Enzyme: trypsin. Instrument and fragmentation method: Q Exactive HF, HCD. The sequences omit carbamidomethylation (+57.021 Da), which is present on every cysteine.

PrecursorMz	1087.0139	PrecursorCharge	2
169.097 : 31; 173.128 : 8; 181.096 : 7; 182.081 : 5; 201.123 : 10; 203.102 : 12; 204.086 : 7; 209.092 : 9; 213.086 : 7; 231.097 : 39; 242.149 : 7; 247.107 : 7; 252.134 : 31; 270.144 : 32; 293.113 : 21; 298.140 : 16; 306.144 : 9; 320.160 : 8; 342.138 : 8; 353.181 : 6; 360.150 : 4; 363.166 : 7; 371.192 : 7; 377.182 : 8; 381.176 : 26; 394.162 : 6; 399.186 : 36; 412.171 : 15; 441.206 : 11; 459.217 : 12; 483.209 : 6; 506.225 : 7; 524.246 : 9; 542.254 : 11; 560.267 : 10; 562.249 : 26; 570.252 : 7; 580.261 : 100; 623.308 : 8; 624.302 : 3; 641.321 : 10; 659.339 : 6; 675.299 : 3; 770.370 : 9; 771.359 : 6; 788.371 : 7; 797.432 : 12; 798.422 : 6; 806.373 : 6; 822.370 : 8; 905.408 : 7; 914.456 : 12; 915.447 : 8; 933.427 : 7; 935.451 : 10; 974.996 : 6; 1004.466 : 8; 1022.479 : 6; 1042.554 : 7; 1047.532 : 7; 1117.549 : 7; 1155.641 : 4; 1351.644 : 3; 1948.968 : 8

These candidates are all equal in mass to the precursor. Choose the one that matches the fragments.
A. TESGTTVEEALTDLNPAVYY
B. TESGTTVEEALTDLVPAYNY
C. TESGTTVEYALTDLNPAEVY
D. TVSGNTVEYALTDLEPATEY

Selected: D, TVSGNTVEYALTDLEPATEY.

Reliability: 0.99
Fragment assignments:
| m/z | ion |
|---|---|
| 580.261 | y5 |
| 231.097 | int(TE) |
| 399.186 | int(EPAT) |
| 270.144 | b3-H2O |
| 169.097 | int(PA) |
| 562.249 | y5-H2O |
| 293.113 | y2-H2O |
| 298.140 | int(EPA) |
| 412.171 | y3 |
| 459.217 | b5 |
| 203.102 | int(TE-CO) |
| 542.254 | b6-H2O |
| 441.206 | b5-H2O |
| 560.267 | b6 |
| 641.321 | b7-H2O |
| 201.123 | b2 |
| 770.370 | b8-H2O |
| 1004.466 | b10-H2O |
| 173.128 | a2 |
| 213.086 | int(TE-H2O) |
| 933.427 | b9-H2O |
| 788.371 | b8 |
| 1117.549 | b11-H2O |
| 394.162 | y3-H2O |
| 771.359 | b8-NH3 |
| 1022.479 | b10 |
| 483.209 | y4 |
| 659.339 | b7 |
| 182.081 | y1 |
| 360.150 | int(SGNT) |
| 1351.644 | b13 |